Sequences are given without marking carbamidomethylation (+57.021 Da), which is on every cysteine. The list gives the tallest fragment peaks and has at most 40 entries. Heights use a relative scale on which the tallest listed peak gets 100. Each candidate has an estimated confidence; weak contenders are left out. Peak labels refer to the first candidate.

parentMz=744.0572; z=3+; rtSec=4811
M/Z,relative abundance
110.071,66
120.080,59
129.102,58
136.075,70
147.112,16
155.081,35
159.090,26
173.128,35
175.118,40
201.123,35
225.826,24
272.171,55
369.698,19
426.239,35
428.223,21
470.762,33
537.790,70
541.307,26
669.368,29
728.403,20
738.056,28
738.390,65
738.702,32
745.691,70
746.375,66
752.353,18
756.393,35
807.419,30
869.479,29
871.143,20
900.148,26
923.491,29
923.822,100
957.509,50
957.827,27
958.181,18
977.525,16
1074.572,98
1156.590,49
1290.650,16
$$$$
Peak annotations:
| m/z | ion |
|---|---|
| 175.12 | y1 |
| 272.17 | y2 |
| 807.42 | y6 |
| 977.53 | y8 |
| 1074.57 | y9 |
| 537.79 | y9^2 |
| 1290.65 | y11 |
| 428.22 | b4 |
| 541.31 | b5 |
| 669.37 | b6 |
| 756.39 | b7 |
| 869.48 | b8 |
| 470.76 | b9^2 |
| 1156.59 | b11 |
| 369.70 | b7-H2O^2 |
| 426.24 | b8-H2O^2 |
| 923.49 | b9-NH3 |
| 728.40 | a7 |
| 738.06 | p-H2O^3 |
| 738.39 | p-NH3^3 |
| 155.08 | internal PG |
| 173.13 | internal SI-CO |
| 201.12 | internal SI |
| 136.08 | imm Y |
Matches: {"RAEALQSIATDPGLYQMLPR": "very strong"}
Modifications: none; Theoretical neutral mass: 2229.1576 Da; Mass error: -3.5 ppm; Explained intensity: 58%; Cleavages seen: 11 of 19; Source protein: Transcription initiation factor TFIID subunit 6 (TAF6, P49848); Neutral mass: 2229.150 Da; Order taken from the database: R1-A4, T10-D11, G13-L14, Y15-L18

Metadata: Sample organism: Homo sapiens. The digestion used trypsin. For these measurements the instrument was Q Exactive and fragmentation was done by HCD.